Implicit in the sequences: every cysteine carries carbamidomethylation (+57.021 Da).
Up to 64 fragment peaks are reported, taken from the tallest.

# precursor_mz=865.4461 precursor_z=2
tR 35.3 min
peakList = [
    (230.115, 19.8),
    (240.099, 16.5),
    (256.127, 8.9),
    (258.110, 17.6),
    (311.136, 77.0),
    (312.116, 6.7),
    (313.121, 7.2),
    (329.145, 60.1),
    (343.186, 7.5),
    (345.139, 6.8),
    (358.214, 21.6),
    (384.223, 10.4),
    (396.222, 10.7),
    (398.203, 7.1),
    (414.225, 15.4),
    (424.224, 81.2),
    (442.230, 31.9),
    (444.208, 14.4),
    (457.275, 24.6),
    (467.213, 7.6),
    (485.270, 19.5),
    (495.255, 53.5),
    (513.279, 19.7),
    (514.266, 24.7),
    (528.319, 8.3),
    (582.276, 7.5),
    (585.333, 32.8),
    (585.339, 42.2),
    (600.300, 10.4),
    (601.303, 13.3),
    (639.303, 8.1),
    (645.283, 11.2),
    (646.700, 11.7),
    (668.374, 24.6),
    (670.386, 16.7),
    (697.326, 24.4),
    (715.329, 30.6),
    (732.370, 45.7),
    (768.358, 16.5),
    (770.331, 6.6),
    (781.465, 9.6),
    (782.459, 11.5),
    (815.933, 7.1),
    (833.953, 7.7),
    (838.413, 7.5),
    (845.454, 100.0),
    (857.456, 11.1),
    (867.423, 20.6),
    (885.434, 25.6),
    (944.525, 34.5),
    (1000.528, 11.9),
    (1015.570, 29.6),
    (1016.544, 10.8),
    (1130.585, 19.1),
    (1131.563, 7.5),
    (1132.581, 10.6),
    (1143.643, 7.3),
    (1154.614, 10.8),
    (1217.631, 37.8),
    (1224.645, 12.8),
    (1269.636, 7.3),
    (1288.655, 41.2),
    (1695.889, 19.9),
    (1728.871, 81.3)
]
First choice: EQALASDAVLM[+15.9949]GAVGGPK, 0.50 or EQAIASDAVLM[+15.9949]GAVGGPK, 0.50
Observed mass: 1728.878 Da
Assigned peaks, taking the likeliest candidate:
845.454,y_9
424.224,b_4-H2O
311.136,b_3-H2O
329.145,b_3
495.255,b_5-H2O
732.370,y_8
1288.655,y_14
1217.631,y_13
944.525,y_10
585.333,y_7
442.230,b_4
715.329,b_7
1015.570,y_11
885.434,b_9
457.275,y_5
668.374,y_8-CH4SO
697.326,b_7-H2O
358.214,y_4
867.423,b_9-H2O
230.115,a_2
1130.585,y_12
258.110,b_2
240.099,b_2-H2O
768.358,b_8-H2O
384.223,int(QALA)
600.300,b_6
528.319,y_6
345.139,int(ASDA)
312.116,b_3-NH3

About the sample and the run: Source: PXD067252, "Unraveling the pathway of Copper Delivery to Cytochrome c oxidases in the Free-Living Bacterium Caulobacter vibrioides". The sample analysed here came from Caulobacter vibrioides NA1000. Experimental condition: strain: NA1000; material: whole cells. Enzyme: trypsin. Spectrometer: timsTOF Pro.